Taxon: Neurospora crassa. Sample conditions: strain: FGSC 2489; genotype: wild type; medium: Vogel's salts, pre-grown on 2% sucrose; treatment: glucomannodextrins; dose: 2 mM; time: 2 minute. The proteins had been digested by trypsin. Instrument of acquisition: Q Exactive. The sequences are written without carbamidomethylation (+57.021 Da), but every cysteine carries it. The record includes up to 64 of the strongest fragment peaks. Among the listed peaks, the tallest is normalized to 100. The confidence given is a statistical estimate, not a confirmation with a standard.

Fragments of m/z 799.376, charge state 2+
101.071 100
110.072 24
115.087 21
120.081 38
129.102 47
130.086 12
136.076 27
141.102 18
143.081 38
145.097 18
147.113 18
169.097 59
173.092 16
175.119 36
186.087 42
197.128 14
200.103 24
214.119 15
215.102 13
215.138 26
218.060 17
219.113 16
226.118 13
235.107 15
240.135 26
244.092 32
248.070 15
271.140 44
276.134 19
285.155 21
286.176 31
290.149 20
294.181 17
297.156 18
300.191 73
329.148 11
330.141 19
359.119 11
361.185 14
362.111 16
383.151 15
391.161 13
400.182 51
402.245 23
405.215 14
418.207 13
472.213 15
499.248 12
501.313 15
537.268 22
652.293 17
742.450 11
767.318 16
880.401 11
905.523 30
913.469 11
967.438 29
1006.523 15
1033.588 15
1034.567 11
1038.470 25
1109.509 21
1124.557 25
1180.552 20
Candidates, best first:
1) AAQFAAASLDDNEFK 99%
PTMs: none
Formula: C70H104N18O25
Calculated mass: 1596.7420 Da
Share of listed intensity explained: 41%
Bond coverage: 12 of 14
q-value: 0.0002
Protein's organism: Neurospora crassa
Measured neutral mass: 1596.737 Da
Order not fixed by the main ion series: N12-E13
Identified fragments:
  101.071 immonium Q
  115.087 a2
  120.081 immonium F
  129.102 y1-H2O
  130.086 y1-NH3
  143.081 b2
  147.113 y1
  214.119 int(AAA)
  271.140 b3
  290.149 int(FAA)
  294.181 y2
  359.119 int(DNE)
  361.185 int(FAAA)
  391.161 int(NEF)
  405.215 y3-H2O
  418.207 b4
  472.213 b5-NH3
  537.268 y4
  652.293 y5
  767.318 y6
  880.401 y7
  967.438 y8
  1038.470 y9
  1109.509 y10
  1180.552 y11